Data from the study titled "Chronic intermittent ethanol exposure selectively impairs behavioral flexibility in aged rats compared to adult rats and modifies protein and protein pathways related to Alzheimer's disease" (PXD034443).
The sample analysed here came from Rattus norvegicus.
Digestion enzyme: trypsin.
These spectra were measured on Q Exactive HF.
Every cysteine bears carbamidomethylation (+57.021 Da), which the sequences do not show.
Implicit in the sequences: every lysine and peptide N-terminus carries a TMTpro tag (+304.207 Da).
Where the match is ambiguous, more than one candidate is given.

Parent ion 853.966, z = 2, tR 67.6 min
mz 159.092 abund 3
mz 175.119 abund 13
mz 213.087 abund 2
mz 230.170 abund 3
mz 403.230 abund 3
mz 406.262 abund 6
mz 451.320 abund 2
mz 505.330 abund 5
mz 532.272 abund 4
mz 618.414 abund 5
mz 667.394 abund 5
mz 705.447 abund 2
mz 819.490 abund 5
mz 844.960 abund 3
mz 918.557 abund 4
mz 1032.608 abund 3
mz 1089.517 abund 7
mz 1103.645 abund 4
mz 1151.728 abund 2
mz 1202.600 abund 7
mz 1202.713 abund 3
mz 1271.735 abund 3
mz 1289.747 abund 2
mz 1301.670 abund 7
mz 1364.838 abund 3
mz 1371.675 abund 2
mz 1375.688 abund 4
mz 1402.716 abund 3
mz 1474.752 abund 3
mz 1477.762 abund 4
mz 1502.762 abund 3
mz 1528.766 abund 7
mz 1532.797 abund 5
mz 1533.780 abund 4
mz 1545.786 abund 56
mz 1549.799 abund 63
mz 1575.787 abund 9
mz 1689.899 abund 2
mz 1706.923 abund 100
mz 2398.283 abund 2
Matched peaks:
* 175.119 = y1
* 403.230 = y3
* 532.272 = y4
* 1089.517 = y9
* 1202.600 = y10
* 1301.670 = y11
* 406.262 = b1
* 505.330 = b2
* 618.414 = b3
* 705.447 = b4
* 819.490 = b5
* 918.557 = b6
* 844.960 = prec-H2O^2
* 1706.923 = prec
Proposed peptides:
#1 TVLSNVQEELDR (secure, 99%)
Theoretical neutral mass: 1705.9171 Da
Intensity explained: 46%
Bonds covered: 9 of 11
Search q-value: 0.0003
Neutral mass: 1705.917 Da
Residues the ladder does not order: Q7-E8, L10-D11